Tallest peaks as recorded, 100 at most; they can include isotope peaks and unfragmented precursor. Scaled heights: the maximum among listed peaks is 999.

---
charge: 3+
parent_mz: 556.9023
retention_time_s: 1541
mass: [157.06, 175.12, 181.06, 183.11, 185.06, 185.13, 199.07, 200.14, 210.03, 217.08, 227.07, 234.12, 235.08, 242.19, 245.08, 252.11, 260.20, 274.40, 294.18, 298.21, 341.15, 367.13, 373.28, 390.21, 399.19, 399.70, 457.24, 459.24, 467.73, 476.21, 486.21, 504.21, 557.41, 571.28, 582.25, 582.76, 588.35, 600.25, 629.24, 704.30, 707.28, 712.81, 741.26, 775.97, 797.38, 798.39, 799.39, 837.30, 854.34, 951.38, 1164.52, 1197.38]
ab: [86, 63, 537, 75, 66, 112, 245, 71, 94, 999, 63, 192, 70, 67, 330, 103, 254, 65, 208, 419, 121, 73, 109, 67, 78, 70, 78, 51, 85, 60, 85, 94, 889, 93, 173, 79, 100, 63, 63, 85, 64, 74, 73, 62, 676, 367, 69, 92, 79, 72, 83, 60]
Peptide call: DENFDNHPENYFK (firm)
Formula: C74H97N19O26; Bonds covered: 7 of 12; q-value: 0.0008; Specificity: one end was not made by the enzyme
Explained peaks:
y2: 294.18
y3: 457.24
y4: 571.28
y6: 797.38
y6^2: 399.19
y7^2: 467.73
y9^2: 582.25
y11^2: 712.81
b2: 245.08
y11-NH3^2: 704.30
b2-H2O: 227.07
a2: 217.08
int. NH: 252.11
int. PEN: 341.15
int. DNH: 367.13
y6^2 iso1: 399.70

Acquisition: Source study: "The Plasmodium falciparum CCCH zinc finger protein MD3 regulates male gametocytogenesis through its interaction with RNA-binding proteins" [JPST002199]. Sample details: organism: Plasmodium falciparum. Protease used: trypsin. Fragmentation = HCD.